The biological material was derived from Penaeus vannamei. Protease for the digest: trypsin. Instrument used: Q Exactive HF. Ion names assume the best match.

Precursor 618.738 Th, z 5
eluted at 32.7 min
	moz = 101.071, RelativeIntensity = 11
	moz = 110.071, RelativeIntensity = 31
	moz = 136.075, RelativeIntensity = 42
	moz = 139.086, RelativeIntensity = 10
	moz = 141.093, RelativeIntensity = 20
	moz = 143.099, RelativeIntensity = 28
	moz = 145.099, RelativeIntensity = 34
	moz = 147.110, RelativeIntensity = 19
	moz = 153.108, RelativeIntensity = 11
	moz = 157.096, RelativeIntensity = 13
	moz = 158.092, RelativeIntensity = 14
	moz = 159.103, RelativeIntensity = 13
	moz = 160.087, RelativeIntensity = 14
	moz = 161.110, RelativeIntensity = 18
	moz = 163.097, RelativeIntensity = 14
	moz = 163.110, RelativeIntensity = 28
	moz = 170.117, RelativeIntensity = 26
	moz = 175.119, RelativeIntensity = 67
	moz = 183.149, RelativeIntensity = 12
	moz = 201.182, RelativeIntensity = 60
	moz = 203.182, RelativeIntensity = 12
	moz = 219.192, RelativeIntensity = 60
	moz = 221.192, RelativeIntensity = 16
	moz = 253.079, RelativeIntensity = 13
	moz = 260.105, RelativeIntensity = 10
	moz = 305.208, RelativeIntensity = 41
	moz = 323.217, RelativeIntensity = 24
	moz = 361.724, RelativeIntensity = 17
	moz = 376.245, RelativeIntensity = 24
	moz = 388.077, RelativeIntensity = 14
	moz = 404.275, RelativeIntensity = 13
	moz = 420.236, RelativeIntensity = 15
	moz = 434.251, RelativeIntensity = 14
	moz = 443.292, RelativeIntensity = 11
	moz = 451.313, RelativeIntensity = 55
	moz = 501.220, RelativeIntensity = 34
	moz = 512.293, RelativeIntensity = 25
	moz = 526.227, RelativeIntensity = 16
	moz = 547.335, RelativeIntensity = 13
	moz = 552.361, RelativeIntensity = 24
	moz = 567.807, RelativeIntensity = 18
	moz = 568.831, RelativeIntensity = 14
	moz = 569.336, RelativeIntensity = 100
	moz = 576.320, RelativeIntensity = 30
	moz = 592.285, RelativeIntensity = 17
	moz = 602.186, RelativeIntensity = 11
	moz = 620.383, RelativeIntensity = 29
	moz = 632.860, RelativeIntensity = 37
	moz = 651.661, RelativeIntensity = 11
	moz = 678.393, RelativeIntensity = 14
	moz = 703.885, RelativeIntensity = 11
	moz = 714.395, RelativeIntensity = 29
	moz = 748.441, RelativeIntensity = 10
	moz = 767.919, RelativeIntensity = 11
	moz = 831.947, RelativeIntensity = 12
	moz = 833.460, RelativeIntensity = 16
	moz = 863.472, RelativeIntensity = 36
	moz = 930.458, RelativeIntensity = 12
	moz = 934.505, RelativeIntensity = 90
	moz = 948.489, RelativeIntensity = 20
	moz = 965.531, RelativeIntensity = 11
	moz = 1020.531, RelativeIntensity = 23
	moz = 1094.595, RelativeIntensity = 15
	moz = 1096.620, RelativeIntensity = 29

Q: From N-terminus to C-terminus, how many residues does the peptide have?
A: 19 amino acid residues.

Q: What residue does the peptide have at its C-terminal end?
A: The residue is lysine (K).

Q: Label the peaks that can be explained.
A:
y_1: 451.313
y_3++: 361.724
y_6++: 512.293
y_7++: 576.320
y_8++: 632.860
y_9++: 714.395
y_14+++: 651.661
y_16+++: 833.460
b_1: 420.236
b_3: 592.285
b_5++: 569.336
b_8++: 703.885
b_9++: 767.919
b_10++: 831.947
y_7-NH3++: 567.807
imm(Q): 101.071
imm(Y): 136.075

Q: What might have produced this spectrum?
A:
1. (+304.21)-DDGLK(+304.21)PGDQQYLQSVDDRK(+304.21) - 0.99

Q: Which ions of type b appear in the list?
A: b1, b3, b5, b8, b9 and b10.

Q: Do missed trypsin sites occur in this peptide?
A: It contains 1, located after R18.